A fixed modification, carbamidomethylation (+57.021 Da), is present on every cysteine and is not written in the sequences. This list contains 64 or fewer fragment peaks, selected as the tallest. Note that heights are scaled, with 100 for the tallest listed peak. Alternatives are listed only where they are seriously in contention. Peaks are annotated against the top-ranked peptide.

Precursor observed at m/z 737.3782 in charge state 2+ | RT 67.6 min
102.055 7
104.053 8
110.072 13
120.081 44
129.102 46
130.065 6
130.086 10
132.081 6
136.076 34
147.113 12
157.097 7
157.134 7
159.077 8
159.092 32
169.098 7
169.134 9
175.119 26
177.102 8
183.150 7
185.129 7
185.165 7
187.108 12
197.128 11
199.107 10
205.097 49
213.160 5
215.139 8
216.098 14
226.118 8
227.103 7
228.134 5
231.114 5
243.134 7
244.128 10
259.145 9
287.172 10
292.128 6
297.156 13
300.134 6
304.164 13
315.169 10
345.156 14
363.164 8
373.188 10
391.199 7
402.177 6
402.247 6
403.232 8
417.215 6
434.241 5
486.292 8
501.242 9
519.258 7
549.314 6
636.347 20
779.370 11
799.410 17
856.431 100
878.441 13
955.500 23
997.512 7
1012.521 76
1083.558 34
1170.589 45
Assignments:
y1 +R 175.12
y4 +GAV 402.25
y5 +F 549.31
y6 +S 636.35
y7 +Y 799.41
y8 +G 856.43
y9 +V 955.50
y10 +G 1012.52
y11 +A 1083.56
y12 +S 1170.59
b2 +FG 205.10
b3 +V 304.16
b4 +S 391.20
b6 +AG 519.26
b4-H2O 373.19
b6-H2O 501.24
a2 177.10
internal GV-CO 129.10
internal GV 157.10
internal SA 159.08
internal VS-H2O 169.10
internal VS 187.11
internal SAG 216.10
internal GVS-H2O 226.12
internal AGV 228.13
internal GVS 244.13
internal SFG 292.13
internal GVSA 315.17
internal SFGA 363.16
imm. F 120.08
imm. Y 136.08
Hits:
#1 FGVSAGVGYSFGAVR: 99%
Chemical formula: C68H100N18O19
Calculated mass: 1472.7412 Da
Explained intensity: 69%
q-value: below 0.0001
Neutral mass: 1472.742 Da
Residues whose order the peaks leave open: F1-G2, G12-V14

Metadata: Source species: Myxococcus xanthus DK 1622. The sample: strain: DK1622 derivative. The proteins had been digested by trypsin. Spectrometer: Q Exactive.